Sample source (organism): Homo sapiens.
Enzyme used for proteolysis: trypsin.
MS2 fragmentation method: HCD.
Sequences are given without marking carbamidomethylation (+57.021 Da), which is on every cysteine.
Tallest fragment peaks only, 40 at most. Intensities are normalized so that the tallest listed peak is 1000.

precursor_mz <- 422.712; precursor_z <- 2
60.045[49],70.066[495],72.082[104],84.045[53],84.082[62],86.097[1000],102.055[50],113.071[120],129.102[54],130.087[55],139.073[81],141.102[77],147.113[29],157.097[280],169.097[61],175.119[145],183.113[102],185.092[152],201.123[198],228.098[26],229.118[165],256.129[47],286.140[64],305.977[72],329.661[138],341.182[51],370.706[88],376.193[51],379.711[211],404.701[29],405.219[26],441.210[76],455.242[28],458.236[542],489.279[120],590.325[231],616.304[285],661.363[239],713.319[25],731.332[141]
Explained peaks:
| m/z | ion |
|---|---|
| 175.119 | y1 +R |
| 458.236 | y4 +PGE |
| 616.304 | y6 +GT |
| 731.332 | y7 +D |
| 229.118 | b2 +LD |
| 286.140 | b3 +G |
| 441.210 | y4-NH3 |
| 713.319 | y7-H2O |
| 201.123 | a2 |
| 256.129 | internal GTP |
| 70.066 | Imm-P |
| 84.045 | Imm-E-H2O |
| 86.097 | Imm-L/I |
| 102.055 | Imm-E |
Peptide: LDGTPGER (99%)
Chemical formula: C34H57N11O14; Intensity explained: 56%; Protein match: Rho GTPase-activating protein 30 (ARHGAP30, Q7Z6I6); Position in protein: 971-978; Protein's organism: Homo sapiens; Measured neutral mass: 843.409 Da